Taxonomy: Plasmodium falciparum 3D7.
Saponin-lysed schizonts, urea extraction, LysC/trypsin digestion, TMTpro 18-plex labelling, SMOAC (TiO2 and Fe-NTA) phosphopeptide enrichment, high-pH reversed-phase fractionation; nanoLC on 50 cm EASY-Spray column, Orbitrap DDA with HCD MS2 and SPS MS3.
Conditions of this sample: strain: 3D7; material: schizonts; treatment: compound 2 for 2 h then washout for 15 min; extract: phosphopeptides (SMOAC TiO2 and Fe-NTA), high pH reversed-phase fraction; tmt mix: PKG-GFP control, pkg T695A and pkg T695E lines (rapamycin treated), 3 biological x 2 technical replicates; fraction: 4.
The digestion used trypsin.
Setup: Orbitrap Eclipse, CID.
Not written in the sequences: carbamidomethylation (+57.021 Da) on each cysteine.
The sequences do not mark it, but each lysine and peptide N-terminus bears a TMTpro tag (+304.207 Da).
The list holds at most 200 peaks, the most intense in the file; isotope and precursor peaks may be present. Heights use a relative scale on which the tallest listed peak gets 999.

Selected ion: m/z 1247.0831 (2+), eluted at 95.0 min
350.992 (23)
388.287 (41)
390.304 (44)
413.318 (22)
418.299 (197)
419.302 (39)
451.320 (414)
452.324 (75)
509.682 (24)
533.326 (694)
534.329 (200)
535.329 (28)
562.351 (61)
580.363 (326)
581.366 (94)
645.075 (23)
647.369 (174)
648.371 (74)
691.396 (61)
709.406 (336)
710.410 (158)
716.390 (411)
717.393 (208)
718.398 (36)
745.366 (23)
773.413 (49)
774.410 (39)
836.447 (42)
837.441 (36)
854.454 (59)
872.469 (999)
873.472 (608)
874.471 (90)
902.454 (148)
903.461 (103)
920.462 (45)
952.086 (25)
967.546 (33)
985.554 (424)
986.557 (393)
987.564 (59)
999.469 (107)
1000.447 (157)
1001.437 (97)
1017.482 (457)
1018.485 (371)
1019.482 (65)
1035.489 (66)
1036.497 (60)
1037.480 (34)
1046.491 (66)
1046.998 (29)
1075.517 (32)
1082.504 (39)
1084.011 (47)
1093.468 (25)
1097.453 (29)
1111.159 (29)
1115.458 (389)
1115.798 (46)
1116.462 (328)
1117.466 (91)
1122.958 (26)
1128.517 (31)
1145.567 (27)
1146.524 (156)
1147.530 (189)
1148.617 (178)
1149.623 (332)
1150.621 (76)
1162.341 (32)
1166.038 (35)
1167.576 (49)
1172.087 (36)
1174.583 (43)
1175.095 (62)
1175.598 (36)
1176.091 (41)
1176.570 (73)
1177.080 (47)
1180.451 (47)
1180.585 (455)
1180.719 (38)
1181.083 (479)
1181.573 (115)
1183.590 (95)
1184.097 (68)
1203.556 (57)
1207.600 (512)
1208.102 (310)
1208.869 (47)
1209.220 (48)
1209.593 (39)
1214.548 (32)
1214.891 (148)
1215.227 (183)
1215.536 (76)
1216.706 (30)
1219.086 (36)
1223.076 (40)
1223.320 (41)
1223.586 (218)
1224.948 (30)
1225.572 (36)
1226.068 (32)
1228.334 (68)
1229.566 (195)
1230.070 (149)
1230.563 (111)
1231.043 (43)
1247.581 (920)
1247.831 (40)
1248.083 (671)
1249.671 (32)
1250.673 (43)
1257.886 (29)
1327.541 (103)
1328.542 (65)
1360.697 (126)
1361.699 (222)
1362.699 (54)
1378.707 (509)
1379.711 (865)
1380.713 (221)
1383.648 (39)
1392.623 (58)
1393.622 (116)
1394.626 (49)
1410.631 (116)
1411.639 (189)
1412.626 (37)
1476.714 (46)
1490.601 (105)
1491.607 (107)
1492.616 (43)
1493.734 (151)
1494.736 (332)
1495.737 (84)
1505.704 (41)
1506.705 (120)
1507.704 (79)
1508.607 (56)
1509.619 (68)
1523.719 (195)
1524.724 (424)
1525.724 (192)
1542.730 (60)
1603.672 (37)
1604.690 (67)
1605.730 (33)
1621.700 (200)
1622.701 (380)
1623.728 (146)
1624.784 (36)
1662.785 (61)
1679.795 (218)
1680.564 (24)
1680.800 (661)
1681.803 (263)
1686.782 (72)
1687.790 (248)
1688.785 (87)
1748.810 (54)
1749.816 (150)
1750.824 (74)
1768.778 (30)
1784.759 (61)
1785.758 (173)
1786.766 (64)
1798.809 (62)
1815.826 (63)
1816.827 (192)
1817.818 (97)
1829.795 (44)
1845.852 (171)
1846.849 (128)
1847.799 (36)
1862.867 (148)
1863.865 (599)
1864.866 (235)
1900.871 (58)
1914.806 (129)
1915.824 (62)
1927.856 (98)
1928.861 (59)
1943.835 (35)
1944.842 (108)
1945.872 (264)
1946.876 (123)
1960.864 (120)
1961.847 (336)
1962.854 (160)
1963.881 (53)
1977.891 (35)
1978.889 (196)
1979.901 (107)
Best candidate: IDNS[Phospho]GEDETYIYEEK
ID confidence: 0.99
Modified residues: phosphorylation on S4 | Chemical formula: C93[13C]14H164N19[15N]4O42P | Matched intensity: 43% | Backbone bonds with an ion: 13 of 14 | Neutral mass: 2492.152 Da | Residues whose order the peaks leave open: G5-E6
Explained peaks:
a1: 390.304
b1: 418.299
b1 13C: 419.302
y1: 451.320
y1 13C: 452.324
b2: 533.326
b2 13C: 534.329
b2 13C2: 535.329
y2-H2O: 562.351
y2: 580.363
y2 13C: 581.366
b3: 647.369
b3 13C: 648.371
y3-H2O: 691.396
y3: 709.406
y3 13C: 710.410
b4-H3PO4: 716.390
b4-H3PO4 13C: 717.393
b4-H3PO4 13C2: 718.398
b5-H3PO4: 773.413
b5-H3PO4 13C: 774.410
y4-H2O: 854.454
y4: 872.469
y4 13C: 873.472
y4 13C2: 874.471
b6-H3PO4: 902.454
b6-H3PO4 13C: 903.461
y5-H2O: 967.546
y5: 985.554
y5 13C: 986.557
y5 13C2: 987.564
b7-H3PO4: 1017.482
b7-H3PO4 13C: 1018.485
b7-H3PO4 13C2: 1019.482
b7-H2O: 1097.453
b7: 1115.458
b7 13C: 1116.462
b7 13C2: 1117.466
b8-H3PO4: 1146.524
b8-H3PO4 13C: 1147.530
y6: 1148.617
y7: 1249.671
y7 13C: 1250.673
b9-H2O: 1327.541
b9-H2O 13C: 1328.542
y8-H2O: 1360.697
y8: 1378.707
b10-H3PO4: 1410.631
b10-H3PO4 13C: 1411.639
y9-NH3: 1476.714
b10-H2O: 1490.601
b10-H2O 13C: 1491.607
b10-H2O 13C2: 1492.616
y9: 1493.734
b10: 1508.607
b10 13C: 1509.619
b11-H3PO4: 1523.719
b11-H2O: 1603.672
b11: 1621.700
b11 13C: 1622.701
y11-NH3: 1662.785
y11: 1679.795
b12-H3PO4: 1686.782
y12-H3PO4: 1748.810
b12: 1784.759
b13-H3PO4: 1815.826
y13-H3PO4: 1862.867
y14-H3PO4: 1977.891